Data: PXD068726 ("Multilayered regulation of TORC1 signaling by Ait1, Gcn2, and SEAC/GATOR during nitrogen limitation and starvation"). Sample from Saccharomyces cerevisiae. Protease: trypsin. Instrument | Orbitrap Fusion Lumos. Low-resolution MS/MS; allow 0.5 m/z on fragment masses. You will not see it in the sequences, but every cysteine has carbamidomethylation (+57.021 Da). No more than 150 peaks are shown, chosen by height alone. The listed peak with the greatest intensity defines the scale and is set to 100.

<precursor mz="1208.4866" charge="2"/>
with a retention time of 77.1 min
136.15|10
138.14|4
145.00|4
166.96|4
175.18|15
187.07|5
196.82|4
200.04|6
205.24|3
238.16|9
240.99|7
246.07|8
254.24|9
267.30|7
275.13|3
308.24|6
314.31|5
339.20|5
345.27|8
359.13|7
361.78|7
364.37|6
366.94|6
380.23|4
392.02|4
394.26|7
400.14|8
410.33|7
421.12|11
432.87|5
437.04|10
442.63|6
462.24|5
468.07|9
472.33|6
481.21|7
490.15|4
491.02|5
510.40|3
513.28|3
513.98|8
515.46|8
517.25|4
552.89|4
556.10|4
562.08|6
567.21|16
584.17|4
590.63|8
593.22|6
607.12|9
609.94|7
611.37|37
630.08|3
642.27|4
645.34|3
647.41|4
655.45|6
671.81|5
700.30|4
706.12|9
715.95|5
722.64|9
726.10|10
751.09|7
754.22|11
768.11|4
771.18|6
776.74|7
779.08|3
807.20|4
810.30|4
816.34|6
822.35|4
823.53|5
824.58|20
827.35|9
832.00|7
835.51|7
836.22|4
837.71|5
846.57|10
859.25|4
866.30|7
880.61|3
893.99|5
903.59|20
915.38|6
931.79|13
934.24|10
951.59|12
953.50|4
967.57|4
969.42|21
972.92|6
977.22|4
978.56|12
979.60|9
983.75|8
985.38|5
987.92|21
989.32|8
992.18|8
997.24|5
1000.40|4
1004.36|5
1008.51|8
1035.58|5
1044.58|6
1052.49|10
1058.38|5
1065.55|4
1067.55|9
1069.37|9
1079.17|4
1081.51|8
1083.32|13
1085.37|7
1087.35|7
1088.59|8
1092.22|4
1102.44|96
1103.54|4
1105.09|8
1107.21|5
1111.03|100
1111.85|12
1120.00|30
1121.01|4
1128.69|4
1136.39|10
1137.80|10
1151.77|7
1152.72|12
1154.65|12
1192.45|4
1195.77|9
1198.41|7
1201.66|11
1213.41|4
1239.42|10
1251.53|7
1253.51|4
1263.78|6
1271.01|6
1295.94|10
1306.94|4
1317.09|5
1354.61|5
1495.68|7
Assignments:
ion	m/z
y1 +R	175.18
y2 +A	246.07
y3 +I	359.13
y5 +HD	611.37
y8 +NED	969.42
y12	1495.68
b3 +NRE	400.14
b4 +L	513.28
b5 +A	584.17
b6 +A	655.45
b7 +V	754.22
y9-NH3	1067.55
y19-H3PO4^2	1102.44
b2-NH3	254.24
b5-NH3	567.21
b8-H3PO4	823.53
Sequence: NRELAAVS[Phospho]S[Phospho]DEDNEDHDIAR
Reliability: 0.99
Elemental formula: C89H144N30O45P2
Calculated mass: 2414.9377 Da
Precursor error: +8.7 ppm
Bonds covered: 11 of 19
Source protein: U3 small nucleolar RNA-associated protein 14 (UTP14, Q04500)
Residues: 416-435